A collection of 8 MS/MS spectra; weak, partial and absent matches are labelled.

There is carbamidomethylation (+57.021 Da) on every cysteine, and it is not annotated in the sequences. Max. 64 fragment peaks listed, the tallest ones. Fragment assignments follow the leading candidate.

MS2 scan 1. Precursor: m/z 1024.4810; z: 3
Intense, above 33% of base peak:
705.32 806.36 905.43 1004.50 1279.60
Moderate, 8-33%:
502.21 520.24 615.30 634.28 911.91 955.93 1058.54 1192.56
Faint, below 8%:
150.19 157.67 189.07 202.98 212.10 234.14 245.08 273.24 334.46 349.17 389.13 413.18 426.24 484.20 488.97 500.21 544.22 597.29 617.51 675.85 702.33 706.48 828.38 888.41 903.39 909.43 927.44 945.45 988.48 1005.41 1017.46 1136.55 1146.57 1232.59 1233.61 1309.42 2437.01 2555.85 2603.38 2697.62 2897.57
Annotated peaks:
y_2 234.14
y_3 349.17
y_5 520.24
y_6 634.28
y_7 705.32
y_8 806.36
y_9 905.43
y_10 1004.50
y_12 1192.56
y_13 1279.60
b_4 389.13
b_5 502.21
b_6 615.30
b_7 702.33
b_10 945.45
b_11 1058.54
b_13 1232.59
y_9-NH3 888.41
b_5-H2O 484.20
b_6-H2O 597.29
b_9-H2O 828.38
b_10-H2O 927.44
int GM 189.07
int PN 212.10
int DE 245.08
int PNSN 413.18
Putative peptide: GSDELLSGSVLSSPNSNM(ox)SGMVVTANGNDSK as its M+1 isotope, probability 0.80
Neutral mass: 3070.421 Da (M+1 peak)

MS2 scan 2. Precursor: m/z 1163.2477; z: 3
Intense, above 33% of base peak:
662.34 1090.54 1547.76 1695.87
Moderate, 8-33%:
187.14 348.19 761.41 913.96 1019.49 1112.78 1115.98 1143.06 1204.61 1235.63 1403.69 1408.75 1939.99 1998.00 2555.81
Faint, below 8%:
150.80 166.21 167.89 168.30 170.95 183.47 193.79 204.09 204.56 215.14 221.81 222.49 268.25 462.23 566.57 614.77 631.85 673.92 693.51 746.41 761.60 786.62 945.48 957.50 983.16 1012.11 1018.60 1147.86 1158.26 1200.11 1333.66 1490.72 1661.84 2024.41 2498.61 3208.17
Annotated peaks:
y_4 348.19
y_5 462.23
y_7 662.34
y_8 761.41
y_10 1019.49
y_11 1090.54
y_14 1403.69
y_15 1490.72
y_16 1547.76
b_2 215.14
b_10 1018.60
b_13 1408.75
b_16 1695.87
b_17^2 913.96
b_18 1939.99
b_14-H2O^2 746.41
a_2 187.14
Putative peptide: TIGTKPVAHIDQFTADMLGSAELAEEVSLNGSGK as its M+1 isotope, probability 0.85
Explained intensity: 63%; Backbone bonds with an ion: 14 of 33; Source protein: T-complex protein 1 subunit delta (Cct4, P80315); Protein's organism: Mus musculus; Neutral mass: 3486.721 Da (M+1 peak)

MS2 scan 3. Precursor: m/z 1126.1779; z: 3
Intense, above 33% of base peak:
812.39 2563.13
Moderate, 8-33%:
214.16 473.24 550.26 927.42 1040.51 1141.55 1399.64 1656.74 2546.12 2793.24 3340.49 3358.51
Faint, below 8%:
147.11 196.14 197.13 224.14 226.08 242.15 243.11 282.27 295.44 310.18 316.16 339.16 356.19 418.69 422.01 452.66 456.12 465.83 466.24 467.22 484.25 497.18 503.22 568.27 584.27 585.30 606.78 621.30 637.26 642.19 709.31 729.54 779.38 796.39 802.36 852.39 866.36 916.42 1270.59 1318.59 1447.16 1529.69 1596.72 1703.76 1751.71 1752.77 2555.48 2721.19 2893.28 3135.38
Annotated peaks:
y_1 147.11
y_2 310.18
y_3 473.24
y_6 812.39
y_7 927.42
y_8 1040.51
y_9 1141.55
y_10 1270.59
y_11 1399.64
y_14 1656.74
y_23 2563.13
y_25 2721.19
y_27 2893.28
y_29 3135.38
b_2 242.15
b_3 356.19
b_4 484.25
b_5 585.30
y_4-NH3 584.27
y_23-NH3 2546.12
b_2-H2O 224.14
b_3-NH3 339.16
b_4-H2O 466.24
b_4-NH3 467.22
b_5-NH3 568.27
b_8-H2O 796.39
b_13-NH3 1318.59
b_16-H2O^2 802.36
b_17-NH3 1703.76
a_2 214.16
int NQ 243.11
int PNQY 503.22
int PN(deam)HTAD 637.26
Putative peptide: QLNQTASAPN(deam)HTADNGVGAEEETLDPNQYYK, probability 0.50; or QLNQTASAPNHTADN(deam)GVGAEEETLDPNQYYK, probability 0.45
The fragments leave the site open.
Source protein: Lysine--tRNA ligase (Kars1, Q99MN1); Protein's organism: Mus musculus; Neutral mass: 3375.512 Da

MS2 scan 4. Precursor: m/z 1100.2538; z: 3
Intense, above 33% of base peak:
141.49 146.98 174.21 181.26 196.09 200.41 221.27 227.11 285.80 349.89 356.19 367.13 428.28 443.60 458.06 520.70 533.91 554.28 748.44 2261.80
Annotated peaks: none made
Putative peptide: no peptide assigned
Neutral mass: 3297.740 Da

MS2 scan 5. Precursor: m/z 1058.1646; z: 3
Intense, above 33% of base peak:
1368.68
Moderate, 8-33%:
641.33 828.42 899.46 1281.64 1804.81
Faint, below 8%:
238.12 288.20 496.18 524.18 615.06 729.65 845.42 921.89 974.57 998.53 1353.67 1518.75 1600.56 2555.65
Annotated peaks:
y_8 899.46
y_22^2 1281.64
b_5 496.18
Putative peptide: MSGGYDLNLFASPPDCKFLCSVCHGVLK, probability 0.35
Neutral mass: 3171.472 Da

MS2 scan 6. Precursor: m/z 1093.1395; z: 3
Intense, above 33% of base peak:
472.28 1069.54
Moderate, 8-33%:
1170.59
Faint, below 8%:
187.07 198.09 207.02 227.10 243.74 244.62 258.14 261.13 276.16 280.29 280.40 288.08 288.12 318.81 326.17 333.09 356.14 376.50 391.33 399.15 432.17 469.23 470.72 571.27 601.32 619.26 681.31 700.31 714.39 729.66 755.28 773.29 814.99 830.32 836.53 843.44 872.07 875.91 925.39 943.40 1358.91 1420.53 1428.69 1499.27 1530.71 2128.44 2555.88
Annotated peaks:
y_2 276.16
y_4 472.28
y_5 601.32
y_7 843.44
y_9 1069.54
y_10 1170.59
b_3 288.12
b_8 773.29
y_2-H2O 258.14
y_16-NH3^2 943.40
b_8-H2O 755.28
int EG 187.07
int PE 227.10
int EPV 326.17
int PEE 356.14
int PDEG 399.15
int PEEL 469.23
Putative peptide: SAESPDEGITTTEGEGECEQTPEELEPVEK, probability 0.90
Precursor mass error: -0.6 ppm; Explained intensity: 78%; Backbone bonds with an ion: 8 of 29; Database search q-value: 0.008; Source protein: Microtubule-associated protein 1B (Map1b, P14873); Protein's organism: Mus musculus; Neutral mass: 3276.397 Da; Termini: one end was not made by the enzyme

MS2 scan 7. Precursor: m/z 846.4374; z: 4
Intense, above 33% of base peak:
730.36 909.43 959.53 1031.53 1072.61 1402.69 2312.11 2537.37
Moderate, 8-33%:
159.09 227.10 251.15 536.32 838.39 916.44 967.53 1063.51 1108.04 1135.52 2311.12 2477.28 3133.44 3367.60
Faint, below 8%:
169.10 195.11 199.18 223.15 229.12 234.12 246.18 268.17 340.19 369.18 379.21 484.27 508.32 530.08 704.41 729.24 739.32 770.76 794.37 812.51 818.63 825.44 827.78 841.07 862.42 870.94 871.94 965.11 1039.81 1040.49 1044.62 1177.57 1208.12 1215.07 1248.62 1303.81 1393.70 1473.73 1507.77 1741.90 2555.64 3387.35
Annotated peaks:
y_6 730.36
y_7 916.44
y_8 1063.51
y_11 1402.69
y_12 1473.73
y_15^2 870.94
y_21 2311.12
b_5 536.32
b_7 704.41
b_10 959.53
b_11 1072.61
b_3-H2O 268.17
a_5 508.32
a_11 1044.62
int PEL 340.19
imm W 159.09
y_21 13C 2312.11
Putative peptide: ALTLHPAPSALPPDSSSPAVAPELFWGTYRPH, probability 0.90
Precursor mass error: +1.7 ppm; Explained intensity: 45%; Backbone bonds with an ion: 10 of 31; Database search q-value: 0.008; Source protein: Mannosyl-oligosaccharide glucosidase (Mogs, Q80UM7); Protein's organism: Mus musculus; Neutral mass: 3381.720 Da; Termini: one end was not made by the enzyme

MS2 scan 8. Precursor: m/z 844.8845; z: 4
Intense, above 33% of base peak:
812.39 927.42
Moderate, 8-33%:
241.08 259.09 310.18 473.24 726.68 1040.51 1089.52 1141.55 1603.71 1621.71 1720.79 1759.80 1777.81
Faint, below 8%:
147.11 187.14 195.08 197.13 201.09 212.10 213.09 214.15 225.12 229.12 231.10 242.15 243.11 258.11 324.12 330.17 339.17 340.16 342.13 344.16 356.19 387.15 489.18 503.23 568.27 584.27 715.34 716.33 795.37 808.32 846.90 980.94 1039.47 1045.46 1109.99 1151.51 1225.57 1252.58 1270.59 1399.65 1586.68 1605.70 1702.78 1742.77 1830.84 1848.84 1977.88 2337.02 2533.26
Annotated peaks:
y_1 147.11
y_2 310.18
y_3 473.24
y_5 715.34
y_6 812.39
y_7 927.42
y_8 1040.51
y_9 1141.55
y_10 1270.59
y_11 1399.65
b_2 242.15
b_3 356.19
b_16 1621.71
b_17 1720.79
b_18 1777.81
b_19 1848.84
b_20 1977.88
b_23 2337.02
y_4-NH3 584.27
y_6-NH3 795.37
y_10-H2O 1252.58
b_2-NH3 225.12
b_3-NH3 339.17
b_5-NH3 568.27
b_14-H2O^2 716.33
b_16-H2O 1603.71
b_17-H2O 1702.78
b_18-H2O 1759.80
b_19-H2O 1830.84
b_20-NH3^2 980.94
b_21-NH3^2 1045.46
a_2 214.15
int AE 201.09
int PN 212.10
int DP 213.09
int LD 229.12
int ET 231.10
int EE-H2O 241.08
int NQ 243.11
int GAE 258.11
int EE 259.09
int TLD 330.17
int PNQ 340.16
int NQT 344.16
int DN(deam)GV 387.15
int EEET 489.18
int PNQY 503.23
Putative peptide: QLNQTASAPNHTADN(deam)GVGAEEETLDPNQYYK, probability 0.75; or QLNQTASAPN(deam)HTADNGVGAEEETLDPNQYYK, probability 0.15
The fragments leave the site open.
Source protein: Lysine--tRNA ligase (Kars1, Q99MN1); Protein's organism: Mus musculus; Neutral mass: 3375.509 Da

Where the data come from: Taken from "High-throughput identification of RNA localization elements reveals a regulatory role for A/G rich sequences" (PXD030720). This sample is of Mus musculus origin. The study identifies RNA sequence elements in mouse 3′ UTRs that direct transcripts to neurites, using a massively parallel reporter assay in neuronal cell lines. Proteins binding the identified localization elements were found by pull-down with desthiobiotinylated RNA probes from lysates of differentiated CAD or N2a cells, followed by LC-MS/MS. The protein sample was treated with trypsin for digestion. Note that the instrument was Q Exactive HF. Fragment m/z values are singly charged equivalents where a charge could be assigned, and as recorded otherwise.